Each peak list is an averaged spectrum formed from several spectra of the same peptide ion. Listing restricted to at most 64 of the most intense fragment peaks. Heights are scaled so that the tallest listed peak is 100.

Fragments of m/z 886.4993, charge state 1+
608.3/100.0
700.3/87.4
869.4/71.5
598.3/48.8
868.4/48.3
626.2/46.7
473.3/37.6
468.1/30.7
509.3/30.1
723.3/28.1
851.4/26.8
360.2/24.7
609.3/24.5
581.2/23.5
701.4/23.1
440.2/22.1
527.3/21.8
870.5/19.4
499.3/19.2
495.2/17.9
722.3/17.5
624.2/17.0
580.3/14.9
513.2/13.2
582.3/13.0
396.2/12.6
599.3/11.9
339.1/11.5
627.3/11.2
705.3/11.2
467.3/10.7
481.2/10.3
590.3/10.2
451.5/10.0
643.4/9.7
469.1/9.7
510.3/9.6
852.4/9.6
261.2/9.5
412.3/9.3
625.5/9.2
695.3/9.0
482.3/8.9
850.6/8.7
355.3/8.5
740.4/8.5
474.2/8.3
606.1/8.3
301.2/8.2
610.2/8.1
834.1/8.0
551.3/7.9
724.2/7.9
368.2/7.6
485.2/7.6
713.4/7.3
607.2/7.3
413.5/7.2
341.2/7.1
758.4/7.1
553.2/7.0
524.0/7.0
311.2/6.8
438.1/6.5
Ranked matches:
1. GEGGILVNK [99%]
Modified residues: none; Elemental formula: C38H67N11O13; Calculated monoisotopic mass: 885.4920 Da; Matched intensity: 51%; Protein: Fumarate reductase flavoprotein subunit (frdA, P00363); Protein positions: 250-258; Order not shown by the fragments: G1-E2, G4-I5
Fragment assignments: 261.2 = y2 | 360.2 = y3 | 473.3 = y4 | 643.4 = y6 | 700.3 = y7 | 527.3 = b6 | 626.2 = b7 | 740.4 = b8 | 396.2 = b5-H2O | 509.3 = b6-H2O | 608.3 = b7-H2O | 722.3 = b8-H2O | 499.3 = a6 | 598.3 = a7 | 868.4 = p-H2O | 474.2 = y4 iso1 | 510.3 = b6-H2O iso1 | 609.3 = b7-H2O iso1 | 627.3 = b7 iso1 | 701.4 = y7 iso1

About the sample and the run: The sample was prepared from Escherichia coli. MS2 fragmentation method: CID. MS2 resolution: low (0.5 m/z tolerance).